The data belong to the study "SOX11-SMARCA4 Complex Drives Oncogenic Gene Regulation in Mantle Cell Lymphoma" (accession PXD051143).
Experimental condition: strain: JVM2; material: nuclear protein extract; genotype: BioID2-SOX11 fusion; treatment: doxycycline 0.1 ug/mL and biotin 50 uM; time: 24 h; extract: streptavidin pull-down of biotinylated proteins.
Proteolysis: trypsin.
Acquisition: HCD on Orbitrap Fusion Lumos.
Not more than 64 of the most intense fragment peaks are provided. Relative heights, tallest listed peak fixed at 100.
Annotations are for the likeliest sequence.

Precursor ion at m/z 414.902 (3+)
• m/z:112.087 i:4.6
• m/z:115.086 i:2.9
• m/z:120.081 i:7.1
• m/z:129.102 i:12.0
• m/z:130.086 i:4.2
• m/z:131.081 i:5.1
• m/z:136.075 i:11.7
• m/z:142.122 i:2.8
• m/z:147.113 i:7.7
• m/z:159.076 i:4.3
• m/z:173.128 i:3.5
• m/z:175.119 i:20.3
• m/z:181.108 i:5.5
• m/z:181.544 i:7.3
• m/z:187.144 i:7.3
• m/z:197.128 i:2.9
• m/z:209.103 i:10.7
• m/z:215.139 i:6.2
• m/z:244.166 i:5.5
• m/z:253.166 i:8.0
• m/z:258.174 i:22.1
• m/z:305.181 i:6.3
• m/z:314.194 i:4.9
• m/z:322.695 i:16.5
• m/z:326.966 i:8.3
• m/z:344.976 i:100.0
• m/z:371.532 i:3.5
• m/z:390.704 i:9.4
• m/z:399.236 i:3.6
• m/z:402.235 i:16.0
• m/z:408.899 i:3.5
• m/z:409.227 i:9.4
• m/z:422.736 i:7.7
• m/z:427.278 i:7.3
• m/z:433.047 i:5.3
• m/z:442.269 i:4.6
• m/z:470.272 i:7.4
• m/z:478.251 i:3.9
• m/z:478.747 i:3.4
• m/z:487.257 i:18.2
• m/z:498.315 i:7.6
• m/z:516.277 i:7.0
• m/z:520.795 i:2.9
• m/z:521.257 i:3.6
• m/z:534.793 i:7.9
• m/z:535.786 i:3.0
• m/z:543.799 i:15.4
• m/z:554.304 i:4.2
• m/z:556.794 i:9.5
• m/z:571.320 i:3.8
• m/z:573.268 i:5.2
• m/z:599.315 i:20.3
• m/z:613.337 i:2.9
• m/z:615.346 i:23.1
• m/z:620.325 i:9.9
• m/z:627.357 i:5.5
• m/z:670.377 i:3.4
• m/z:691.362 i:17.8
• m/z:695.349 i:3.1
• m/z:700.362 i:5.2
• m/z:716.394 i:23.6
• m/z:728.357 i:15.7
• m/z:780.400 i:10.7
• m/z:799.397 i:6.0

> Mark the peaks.
175.12 → y1
258.17 → y4(2+)
322.70 → y5(2+)
422.74 → y7(2+)
487.26 → y8(2+)
399.24 → b3
470.27 → b4
599.32 → b5
728.36 → b6
799.40 → b7
534.79 → b9(2+)
314.19 → y2-NH3
427.28 → y3-NH3
498.32 → y4-NH3
627.36 → y5-NH3
478.25 → y8-H2O(2+)
478.75 → y8-NH3(2+)
556.79 → y9-NH3(2+)
253.17 → b2-NH3
571.32 → a5
700.36 → a6
408.90 → precursor-H2O(3+)
409.23 → precursor-NH3(3+)
112.09 → immonium R-NH3

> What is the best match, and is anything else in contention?
LREAEEALRR
Posterior probability: 0.99
Likely interfering peptide: LTVNPGTK (2+), giving y1 147.11, b2 215.14, y3 305.18, y4 402.24, y5 516.28, y6 615.35, y7 716.39